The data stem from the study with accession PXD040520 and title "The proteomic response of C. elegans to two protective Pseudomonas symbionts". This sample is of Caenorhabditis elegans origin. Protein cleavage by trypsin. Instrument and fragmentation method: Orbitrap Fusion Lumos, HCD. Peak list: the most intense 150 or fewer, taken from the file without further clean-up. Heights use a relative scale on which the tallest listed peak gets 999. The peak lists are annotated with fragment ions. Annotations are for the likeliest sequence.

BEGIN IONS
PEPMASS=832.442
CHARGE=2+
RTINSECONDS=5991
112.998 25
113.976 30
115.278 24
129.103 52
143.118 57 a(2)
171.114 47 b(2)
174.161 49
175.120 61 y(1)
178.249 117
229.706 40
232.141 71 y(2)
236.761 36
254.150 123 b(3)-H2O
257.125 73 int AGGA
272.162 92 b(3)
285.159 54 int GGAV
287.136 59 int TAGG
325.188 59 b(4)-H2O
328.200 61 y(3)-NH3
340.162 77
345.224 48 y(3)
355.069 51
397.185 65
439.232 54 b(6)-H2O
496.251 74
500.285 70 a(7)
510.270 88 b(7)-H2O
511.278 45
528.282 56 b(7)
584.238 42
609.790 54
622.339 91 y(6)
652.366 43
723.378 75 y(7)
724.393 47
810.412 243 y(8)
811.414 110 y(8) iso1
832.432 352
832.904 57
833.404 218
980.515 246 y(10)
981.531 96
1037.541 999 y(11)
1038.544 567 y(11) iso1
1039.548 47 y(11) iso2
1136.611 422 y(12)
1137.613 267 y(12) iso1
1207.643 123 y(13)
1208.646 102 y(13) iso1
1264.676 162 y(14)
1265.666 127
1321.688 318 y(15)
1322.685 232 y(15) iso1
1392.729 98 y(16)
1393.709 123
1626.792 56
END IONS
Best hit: GITAGGAVGGISTGGYIGR, 99%
Chemical formula: C71H118N22O24; Calculated monoisotopic mass: 1662.8689 Da; Cleavages seen: 14 of 18; Protein match: Intermediate filament protein ifc-1 (ifc-1, O45168); Protein's organism: Caenorhabditis elegans; Observed mass: 1662.869 Da